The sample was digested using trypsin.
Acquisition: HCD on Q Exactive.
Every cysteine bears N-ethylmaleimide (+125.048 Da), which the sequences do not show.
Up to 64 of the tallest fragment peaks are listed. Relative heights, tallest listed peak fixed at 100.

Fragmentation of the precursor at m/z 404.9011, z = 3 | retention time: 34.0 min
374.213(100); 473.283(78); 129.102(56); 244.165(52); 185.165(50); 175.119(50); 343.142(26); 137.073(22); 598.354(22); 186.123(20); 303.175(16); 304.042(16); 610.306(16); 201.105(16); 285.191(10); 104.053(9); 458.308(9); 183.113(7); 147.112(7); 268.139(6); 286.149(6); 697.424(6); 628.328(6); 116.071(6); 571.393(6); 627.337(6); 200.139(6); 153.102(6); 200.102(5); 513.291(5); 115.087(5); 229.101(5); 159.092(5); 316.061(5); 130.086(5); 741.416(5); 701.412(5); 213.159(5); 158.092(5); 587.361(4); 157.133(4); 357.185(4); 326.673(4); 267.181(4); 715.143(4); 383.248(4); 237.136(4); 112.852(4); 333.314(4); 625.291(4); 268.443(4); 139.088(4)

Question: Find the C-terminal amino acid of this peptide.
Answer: Arginine, symbol R.

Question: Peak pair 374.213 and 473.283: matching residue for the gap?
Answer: The spacing of 99.070 matches valine (V), whose residue mass is 99.068.

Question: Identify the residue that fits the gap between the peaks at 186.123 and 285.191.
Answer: The gap amounts to 99.068; the matching residue is valine (V) at residue mass 99.068.

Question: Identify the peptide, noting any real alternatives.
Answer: {"GKVPMNIVAQR": "firm"}

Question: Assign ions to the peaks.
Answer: immonium M = 104.053, y1-NH3 = 158.092, y1 = 175.119, b4-NH3 2+ = 183.113, internal IV-CO = 185.165, b2 = 186.123, internal AQ = 200.102, internal PM-CO = 201.105, internal IV = 213.159, internal PM = 229.101, b3-H2O = 267.181, b3 = 285.191, y2-NH3 = 286.149, y2 = 303.175, internal PMN = 343.142, y3-NH3 = 357.185, y3 = 374.213, y4 = 473.283, b6-NH3 = 610.306

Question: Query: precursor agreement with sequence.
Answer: The theoretical m/z is 404.9009, which gives an error of +0.5 ppm.

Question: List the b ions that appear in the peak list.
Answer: b2 and b3.

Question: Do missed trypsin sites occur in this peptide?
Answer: 1 (after K2).